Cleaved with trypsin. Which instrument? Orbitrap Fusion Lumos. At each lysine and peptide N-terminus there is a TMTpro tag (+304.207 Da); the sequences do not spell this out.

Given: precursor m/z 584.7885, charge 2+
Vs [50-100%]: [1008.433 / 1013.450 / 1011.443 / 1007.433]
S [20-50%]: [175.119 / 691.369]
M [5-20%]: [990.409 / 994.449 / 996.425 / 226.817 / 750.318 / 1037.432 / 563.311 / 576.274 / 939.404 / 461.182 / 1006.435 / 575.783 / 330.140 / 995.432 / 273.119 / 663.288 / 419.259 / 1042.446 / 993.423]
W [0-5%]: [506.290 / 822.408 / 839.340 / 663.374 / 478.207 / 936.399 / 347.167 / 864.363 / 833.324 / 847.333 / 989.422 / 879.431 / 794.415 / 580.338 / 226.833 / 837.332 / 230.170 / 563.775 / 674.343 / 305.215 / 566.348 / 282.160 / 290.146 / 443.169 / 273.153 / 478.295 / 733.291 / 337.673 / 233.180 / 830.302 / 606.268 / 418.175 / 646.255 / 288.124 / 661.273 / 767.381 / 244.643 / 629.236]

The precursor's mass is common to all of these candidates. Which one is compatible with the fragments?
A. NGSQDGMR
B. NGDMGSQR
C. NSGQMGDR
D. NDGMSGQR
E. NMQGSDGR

Choose C, NSGQMGDR.

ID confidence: almost certain
Fragment assignments: 175.119 [y1], 691.369 [b4], 994.449 [b7], 750.318 [y7], 563.311 [b3], 576.274 [parent-NH3^2], 461.182 [y4-NH3], 575.783 [parent-H2O^2], 330.140 [y3-NH3], 273.119 [y2-NH3], 663.288 [y6], 419.259 [b1], 506.290 [b2], 822.408 [b5], 663.374 [a4], 478.207 [y4], 347.167 [y3], 879.431 [b6], 794.415 [a5], 674.343 [b4-NH3], 305.215 [tag ion], 290.146 [y2], 478.295 [a2], 733.291 [y7-NH3], 606.268 [y5], 646.255 [y6-NH3]